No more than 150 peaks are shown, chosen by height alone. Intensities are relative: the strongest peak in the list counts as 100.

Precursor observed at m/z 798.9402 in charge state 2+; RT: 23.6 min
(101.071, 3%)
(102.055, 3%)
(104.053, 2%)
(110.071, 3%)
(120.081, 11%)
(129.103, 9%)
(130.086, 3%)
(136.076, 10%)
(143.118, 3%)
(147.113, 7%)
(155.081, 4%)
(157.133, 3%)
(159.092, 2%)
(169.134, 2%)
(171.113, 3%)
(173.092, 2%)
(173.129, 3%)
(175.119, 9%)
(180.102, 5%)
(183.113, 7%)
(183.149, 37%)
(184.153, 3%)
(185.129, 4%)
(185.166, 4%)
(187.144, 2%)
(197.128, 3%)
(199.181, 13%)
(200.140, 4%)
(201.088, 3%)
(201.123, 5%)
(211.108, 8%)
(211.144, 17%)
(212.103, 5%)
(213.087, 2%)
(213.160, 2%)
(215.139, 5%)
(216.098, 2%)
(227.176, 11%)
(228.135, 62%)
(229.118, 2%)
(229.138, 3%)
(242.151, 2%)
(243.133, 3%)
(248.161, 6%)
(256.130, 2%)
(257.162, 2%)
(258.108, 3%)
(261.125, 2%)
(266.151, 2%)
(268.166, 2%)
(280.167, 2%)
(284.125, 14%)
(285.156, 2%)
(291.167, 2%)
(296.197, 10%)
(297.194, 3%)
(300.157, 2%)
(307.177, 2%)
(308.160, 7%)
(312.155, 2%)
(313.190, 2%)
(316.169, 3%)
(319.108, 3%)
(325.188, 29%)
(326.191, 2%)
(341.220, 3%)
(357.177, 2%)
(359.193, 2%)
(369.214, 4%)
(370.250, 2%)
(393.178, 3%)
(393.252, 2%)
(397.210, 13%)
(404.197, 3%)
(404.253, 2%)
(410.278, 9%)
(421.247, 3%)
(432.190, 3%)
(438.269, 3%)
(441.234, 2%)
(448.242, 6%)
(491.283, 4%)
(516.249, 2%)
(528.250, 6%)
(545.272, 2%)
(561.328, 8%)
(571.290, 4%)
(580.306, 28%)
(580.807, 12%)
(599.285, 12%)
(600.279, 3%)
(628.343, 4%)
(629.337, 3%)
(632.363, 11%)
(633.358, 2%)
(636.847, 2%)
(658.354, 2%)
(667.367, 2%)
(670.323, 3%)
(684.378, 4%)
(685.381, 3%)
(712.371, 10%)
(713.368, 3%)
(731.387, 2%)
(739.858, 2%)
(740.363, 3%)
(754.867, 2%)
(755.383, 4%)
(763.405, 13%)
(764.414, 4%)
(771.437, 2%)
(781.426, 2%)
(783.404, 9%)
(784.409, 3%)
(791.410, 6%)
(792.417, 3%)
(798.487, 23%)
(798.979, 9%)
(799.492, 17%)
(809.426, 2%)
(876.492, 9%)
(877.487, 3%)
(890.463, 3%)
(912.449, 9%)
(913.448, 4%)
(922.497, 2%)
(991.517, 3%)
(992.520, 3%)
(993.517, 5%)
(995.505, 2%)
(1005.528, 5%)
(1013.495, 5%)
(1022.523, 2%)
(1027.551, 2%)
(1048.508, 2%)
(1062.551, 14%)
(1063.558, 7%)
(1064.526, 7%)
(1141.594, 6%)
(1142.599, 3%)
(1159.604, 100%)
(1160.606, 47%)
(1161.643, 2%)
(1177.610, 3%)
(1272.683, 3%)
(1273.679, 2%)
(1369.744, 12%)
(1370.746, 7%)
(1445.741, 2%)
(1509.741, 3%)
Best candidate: INPLPGEIMALAETK
P(correct): 99%
Modifications: none
Peak identities:
- y1, 147.113
- y2, 248.161
- y4, 448.242
- y5, 561.328
- y6, 632.363
- y7, 763.405
- y8, 876.492
- y9, 1005.528
- y10, 1062.551
- y11, 1159.604
- y11++, 580.306
- y12, 1272.683
- y12++, 636.847
- y13, 1369.744
- b2, 228.135
- b3, 325.188
- b4, 438.269
- y1-H2O, 129.103
- y1-NH3, 130.086
- y3-H2O, 359.193
- y11-H2O, 1141.594
- b2-NH3, 211.108
- b3-H2O, 307.177
- b3-NH3, 308.160
- b4-NH3, 421.247
- a2, 200.140
- a3, 297.194
- a4, 410.278
- int(PG), 155.081
- int(AL-CO), 157.133
- int(AE-CO), 173.092
- int(PL-CO), 183.149
- int(AL), 185.129
- int(AE), 201.088
- int(PL), 211.144
- int(NP), 212.103
- int(EI-CO), 215.139
- int(EI), 243.133
- int(LPG), 268.166
- int(PGE), 284.125
- int(GEI), 300.157
- int(IMA), 316.169
- int(LPGE), 397.210
- int(PGEIM), 528.250
- int(PGEIMA), 599.285
- immonium E, 102.055
- immonium M, 104.053
- int(PL-CO) iso1, 184.153
- b2 iso1, 229.138
- b3 iso1, 326.191
- y11++ iso1, 580.807
- y7 iso1, 764.414
- y10 iso1, 1063.558
- y11-H2O iso1, 1142.599
- y11 iso1, 1160.606
- y12 iso1, 1273.679
- y13 iso1, 1370.746

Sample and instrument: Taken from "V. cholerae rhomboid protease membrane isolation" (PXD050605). Source species: Vibrio cholerae O1 biovar El Tor str. N16961. Conditions of this sample: strain: N16961; material: membrane fraction; fraction: gel band 10. Protein digestion was performed with trypsin. The instrument was Orbitrap Fusion Lumos.